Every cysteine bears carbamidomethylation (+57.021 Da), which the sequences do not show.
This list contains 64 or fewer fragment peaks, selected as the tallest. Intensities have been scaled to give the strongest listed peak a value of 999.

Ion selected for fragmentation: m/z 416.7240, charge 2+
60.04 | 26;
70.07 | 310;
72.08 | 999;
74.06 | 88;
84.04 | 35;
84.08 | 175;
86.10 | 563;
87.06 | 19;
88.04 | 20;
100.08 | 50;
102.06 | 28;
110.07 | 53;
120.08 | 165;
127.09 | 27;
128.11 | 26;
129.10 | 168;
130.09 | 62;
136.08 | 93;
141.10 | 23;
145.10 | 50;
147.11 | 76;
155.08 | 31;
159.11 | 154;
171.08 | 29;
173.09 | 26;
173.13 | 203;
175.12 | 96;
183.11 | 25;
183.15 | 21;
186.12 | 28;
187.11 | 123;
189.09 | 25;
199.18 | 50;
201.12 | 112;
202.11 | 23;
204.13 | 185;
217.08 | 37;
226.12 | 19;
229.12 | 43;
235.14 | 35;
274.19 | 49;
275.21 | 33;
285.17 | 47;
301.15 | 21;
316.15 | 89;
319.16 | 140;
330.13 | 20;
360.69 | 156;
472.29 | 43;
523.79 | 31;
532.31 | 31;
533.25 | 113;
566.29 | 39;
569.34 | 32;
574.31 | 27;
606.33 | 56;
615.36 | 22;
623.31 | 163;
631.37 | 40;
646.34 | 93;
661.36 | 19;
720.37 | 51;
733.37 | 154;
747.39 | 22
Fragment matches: [(147.11, "y(1)"), (204.13, "y(2)"), (319.16, "y(3)"), (533.25, "y(5)"), (646.34, "y(6)"), (733.37, "y(7)"), (187.11, "b(2)"), (129.10, "y(1)-H2O"), (130.09, "y(1)-NH3"), (186.12, "y(2)-H2O"), (301.15, "y(3)-H2O"), (159.11, "a(2)"), (173.13, "SL-CO internal"), (183.11, "SL-H2O internal"), (201.12, "SL internal"), (229.12, "LD internal"), (316.15, "SLD internal"), (330.13, "DVD internal"), (60.04, "S immonium"), (72.08, "V immonium"), (84.08, "K-NH3 immonium"), (86.10, "L/I immonium"), (88.04, "D immonium")]
Proposed sequence: VSLDVDGK
Estimated probability: 99%
Mods: none | Molecular formula: C35H61N9O14 | Calculated mass: 831.4338 Da | Explained intensity: 62% | Bonds covered: 6 of 7 | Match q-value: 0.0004 | Species: Mytilus edulis | Precursor neutral mass: 831.433 Da | Order taken from the database: D4-V5

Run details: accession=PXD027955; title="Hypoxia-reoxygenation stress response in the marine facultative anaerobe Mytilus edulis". Sample organism: Mytilus edulis. Conditions of this sample: material: digestive gland mitochondria; extract: phosphoprotein enrichment; treatment: hypoxia-reoxygenation (10 min anoxia, 15 min reoxygenation). enzyme=trypsin. The instrument was Q Exactive.